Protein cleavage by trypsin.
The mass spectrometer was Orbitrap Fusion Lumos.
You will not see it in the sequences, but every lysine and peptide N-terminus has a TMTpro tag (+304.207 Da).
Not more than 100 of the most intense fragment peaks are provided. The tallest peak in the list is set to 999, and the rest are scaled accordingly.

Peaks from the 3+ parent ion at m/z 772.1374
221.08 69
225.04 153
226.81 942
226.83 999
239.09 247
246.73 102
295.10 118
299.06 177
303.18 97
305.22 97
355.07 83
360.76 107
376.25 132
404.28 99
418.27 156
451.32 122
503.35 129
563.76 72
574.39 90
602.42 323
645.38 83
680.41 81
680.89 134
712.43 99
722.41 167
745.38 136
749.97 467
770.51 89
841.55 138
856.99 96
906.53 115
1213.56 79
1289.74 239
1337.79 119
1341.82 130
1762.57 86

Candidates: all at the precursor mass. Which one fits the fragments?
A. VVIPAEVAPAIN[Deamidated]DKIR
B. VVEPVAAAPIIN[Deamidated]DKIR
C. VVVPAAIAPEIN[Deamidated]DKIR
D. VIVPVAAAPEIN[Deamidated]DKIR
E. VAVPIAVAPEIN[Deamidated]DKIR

It is C, VVVPAAIAPEIN[Deamidated]DKIR. Counting the matched b and y ions gives 5 for A, 5 for B, 12 for C, 6 for D and 7 for E.

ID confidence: highly likely, 95%
Fragment ions: 360.76 is y3^2 | 418.27 is y4^2 | 1289.74 is y8 | 645.38 is y8^2 | 680.89 is y9^2 | 856.99 is y13^2 | 906.53 is y14^2 | 404.28 is b1 | 503.35 is b2 | 602.42 is b3 | 770.51 is b5 | 841.55 is b6 | 305.22 is intact tag